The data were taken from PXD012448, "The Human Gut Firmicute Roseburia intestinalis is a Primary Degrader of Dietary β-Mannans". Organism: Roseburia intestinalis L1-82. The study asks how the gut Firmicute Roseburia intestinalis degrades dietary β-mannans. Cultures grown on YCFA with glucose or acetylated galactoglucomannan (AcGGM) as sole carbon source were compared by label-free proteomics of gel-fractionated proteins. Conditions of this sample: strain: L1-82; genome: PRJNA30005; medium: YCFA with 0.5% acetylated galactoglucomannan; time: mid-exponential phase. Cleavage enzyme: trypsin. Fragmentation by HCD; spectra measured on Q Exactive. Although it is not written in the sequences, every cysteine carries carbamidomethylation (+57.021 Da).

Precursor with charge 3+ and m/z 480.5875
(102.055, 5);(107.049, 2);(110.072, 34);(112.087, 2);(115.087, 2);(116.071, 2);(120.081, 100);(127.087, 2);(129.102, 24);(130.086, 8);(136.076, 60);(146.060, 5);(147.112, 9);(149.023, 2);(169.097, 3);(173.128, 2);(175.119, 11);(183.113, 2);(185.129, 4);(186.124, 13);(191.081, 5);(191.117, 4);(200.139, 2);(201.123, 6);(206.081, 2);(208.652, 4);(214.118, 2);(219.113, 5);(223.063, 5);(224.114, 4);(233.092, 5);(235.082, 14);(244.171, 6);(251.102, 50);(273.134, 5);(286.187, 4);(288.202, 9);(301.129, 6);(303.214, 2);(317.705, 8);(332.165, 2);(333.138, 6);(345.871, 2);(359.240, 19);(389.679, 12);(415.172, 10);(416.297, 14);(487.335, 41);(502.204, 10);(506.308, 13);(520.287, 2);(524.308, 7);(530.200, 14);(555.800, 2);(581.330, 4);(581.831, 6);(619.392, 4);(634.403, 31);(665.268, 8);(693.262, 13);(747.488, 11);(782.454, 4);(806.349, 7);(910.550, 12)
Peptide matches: {"DYNHYLFALRK": "99%"}
Chemical formula: C68H98N18O17
Calculated monoisotopic mass: 1438.7357 Da
Mass error: +3.4 ppm
Share of listed intensity explained: 75%
Cleavages seen: 9 of 10
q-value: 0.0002
Source protein: Methyltransferase domain protein (ubiE_1, C7GHK5)
Protein positions: 205-215
Protein's organism: Roseburia intestinalis
Precursor neutral mass: 1438.741 Da
Residues the ladder does not order: D1-Y2
Peak assignments: [(110.072, "H immonium"), (112.087, "R-NH3 immonium"), (120.081, "F immonium"), (129.102, "y1-H2O+"), (130.086, "y1-NH3+"), (136.076, "Y immonium"), (147.112, "y1+"), (185.129, "internal AL"), (191.117, "internal FA-CO"), (200.139, "y3-NH3++"), (208.652, "y3++"), (219.113, "internal FA"), (244.171, "y4++"), (251.102, "a2+"), (273.134, "internal HY-CO"), (286.187, "y2-NH3+"), (301.129, "internal HY"), (303.214, "y2+"), (317.705, "y5++"), (415.172, "internal YNH"), (416.297, "y3+"), (487.335, "y4+"), (502.204, "a4+"), (524.308, "y8++"), (530.200, "b4+"), (581.330, "y9++"), (581.831, "y9++ isotope"), (634.403, "y5+"), (665.268, "a5+"), (693.262, "b5+"), (747.488, "y6+"), (806.349, "b6+"), (910.550, "y7+")]